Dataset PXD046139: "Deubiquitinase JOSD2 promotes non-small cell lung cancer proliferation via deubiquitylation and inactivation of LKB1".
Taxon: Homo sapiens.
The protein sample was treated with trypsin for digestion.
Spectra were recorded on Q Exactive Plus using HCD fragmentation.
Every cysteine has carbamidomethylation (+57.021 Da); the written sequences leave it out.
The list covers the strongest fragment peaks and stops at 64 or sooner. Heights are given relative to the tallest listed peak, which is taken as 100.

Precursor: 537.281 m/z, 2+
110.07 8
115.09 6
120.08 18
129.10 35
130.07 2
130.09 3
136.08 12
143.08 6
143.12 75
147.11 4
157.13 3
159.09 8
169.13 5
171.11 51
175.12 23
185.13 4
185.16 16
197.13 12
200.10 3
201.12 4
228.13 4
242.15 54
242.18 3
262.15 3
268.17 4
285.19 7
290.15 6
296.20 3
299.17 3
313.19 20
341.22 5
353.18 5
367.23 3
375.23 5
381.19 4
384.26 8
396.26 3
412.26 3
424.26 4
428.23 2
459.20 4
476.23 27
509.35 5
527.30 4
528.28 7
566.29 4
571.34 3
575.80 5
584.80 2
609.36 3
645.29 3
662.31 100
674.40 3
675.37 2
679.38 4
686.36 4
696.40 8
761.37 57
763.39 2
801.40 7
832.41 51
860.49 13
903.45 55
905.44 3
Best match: GLAAVWWDR (0.99)
Molecular formula: C51H72N14O12
Calculated monoisotopic mass: 1072.5454 Da
Share of listed intensity explained: 71%
From protein: Josephin-2 (JOSD2, Q8TAC2)
Organism: Homo sapiens
Neutral mass: 1072.547 Da
Cleavage: one end was not made by the enzyme
Order not shown by the fragments: G1-L2
Identified fragments:
| m/z | ion |
|---|---|
| 115.09 | internal-AA-CO |
| 143.08 | internal-AA |
| 143.12 | a(2) |
| 157.13 | internal-LA-CO |
| 159.09 | imm W |
| 171.11 | b(2) |
| 175.12 | y(1) |
| 185.13 | internal-LA |
| 242.15 | b(3) |
| 285.19 | a(4) |
| 290.15 | y(2) |
| 313.19 | b(4) |
| 381.19 | y(5) 2+ |
| 384.26 | a(5) |
| 412.26 | b(5) |
| 428.23 | internal-AAVW |
| 459.20 | y(3)-NH3 |
| 476.23 | y(3) |
| 528.28 | precursor-H2O 2+ |
| 662.31 | y(4) |
| 761.37 | y(5) |
| 832.41 | y(6) |
| 903.45 | y(7) |